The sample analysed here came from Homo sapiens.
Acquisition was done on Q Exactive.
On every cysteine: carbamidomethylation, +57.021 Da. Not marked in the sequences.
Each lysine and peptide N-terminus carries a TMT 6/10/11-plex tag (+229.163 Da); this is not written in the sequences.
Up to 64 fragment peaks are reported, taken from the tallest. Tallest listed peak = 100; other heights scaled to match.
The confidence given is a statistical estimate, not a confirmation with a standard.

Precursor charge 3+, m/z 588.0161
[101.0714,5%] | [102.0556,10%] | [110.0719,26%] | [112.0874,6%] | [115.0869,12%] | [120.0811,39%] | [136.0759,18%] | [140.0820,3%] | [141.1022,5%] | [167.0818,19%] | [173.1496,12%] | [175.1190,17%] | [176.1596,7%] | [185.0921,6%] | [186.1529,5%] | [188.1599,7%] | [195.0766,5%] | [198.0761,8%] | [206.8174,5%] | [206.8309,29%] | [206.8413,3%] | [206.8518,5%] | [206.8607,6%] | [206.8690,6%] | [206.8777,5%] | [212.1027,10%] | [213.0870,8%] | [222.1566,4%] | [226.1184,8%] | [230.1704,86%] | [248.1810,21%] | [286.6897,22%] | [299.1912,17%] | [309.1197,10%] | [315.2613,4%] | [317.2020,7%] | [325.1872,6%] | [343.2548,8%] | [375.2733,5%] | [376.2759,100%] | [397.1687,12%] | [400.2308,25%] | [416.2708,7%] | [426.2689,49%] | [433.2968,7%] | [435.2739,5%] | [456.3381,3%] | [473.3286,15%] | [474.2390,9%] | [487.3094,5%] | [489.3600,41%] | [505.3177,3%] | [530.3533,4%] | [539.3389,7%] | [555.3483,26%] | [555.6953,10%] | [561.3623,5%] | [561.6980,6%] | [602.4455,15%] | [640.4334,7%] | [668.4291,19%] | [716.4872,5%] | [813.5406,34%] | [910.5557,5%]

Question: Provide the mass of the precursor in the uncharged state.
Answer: Mass (neutral) 1761.026 Da, computed as (m/z − 1.00728) × 3.

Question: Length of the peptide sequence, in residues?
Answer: Peptide length = 11 residues.

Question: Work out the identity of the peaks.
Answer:
- y1 +K, 376.2759
- y2 +L, 489.3600
- y3 +I, 602.4455
- y4 +N, 716.4872
- y5 +P, 813.5406
- b1 +S, 317.2020
- b2 +V, 416.2708
- b3^2 +R, 286.6897
- b4-NH3, 668.4291
- b6-H3PO4^2, 426.2689
- PNI internal, 325.1872
- imm(R-NH3), 112.0874
- whole tag, 230.1704

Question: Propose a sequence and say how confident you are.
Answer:
  SVRIPS(+79.97)PNILK: 0.99